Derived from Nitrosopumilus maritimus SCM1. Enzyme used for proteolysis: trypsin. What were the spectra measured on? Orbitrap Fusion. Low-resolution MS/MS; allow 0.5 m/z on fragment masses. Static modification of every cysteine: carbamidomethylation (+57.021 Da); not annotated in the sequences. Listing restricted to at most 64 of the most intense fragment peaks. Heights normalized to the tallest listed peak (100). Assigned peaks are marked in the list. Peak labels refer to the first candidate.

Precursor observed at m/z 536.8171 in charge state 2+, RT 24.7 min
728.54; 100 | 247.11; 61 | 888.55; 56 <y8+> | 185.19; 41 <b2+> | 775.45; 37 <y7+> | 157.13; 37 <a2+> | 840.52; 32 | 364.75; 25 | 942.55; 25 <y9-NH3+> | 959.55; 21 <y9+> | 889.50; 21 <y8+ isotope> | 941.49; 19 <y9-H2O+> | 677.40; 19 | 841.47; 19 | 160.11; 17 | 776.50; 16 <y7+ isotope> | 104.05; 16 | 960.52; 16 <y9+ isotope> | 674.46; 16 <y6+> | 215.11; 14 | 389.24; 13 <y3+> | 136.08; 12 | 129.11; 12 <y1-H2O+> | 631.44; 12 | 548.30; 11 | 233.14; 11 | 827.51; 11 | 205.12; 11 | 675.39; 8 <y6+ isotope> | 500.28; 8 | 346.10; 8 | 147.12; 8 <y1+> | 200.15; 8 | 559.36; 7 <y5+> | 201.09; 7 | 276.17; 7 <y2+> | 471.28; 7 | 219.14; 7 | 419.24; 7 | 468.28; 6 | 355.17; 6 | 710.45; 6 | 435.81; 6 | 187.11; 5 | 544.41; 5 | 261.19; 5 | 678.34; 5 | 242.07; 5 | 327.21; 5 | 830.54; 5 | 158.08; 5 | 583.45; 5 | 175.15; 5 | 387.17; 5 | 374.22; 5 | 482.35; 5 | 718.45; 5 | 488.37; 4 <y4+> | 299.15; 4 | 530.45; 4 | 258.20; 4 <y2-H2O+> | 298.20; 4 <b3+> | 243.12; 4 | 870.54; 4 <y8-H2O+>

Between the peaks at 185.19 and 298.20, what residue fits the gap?
The gap amounts to 113.01; the matching residue is leucine or isoleucine (L/I) at residue mass 113.08.

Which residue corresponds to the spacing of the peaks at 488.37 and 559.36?
The residue mass of alanine (A) is 71.04, which matches the gap of 70.99.

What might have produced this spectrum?
LALTDAVIEK [very high]

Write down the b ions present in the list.
b2 and b3.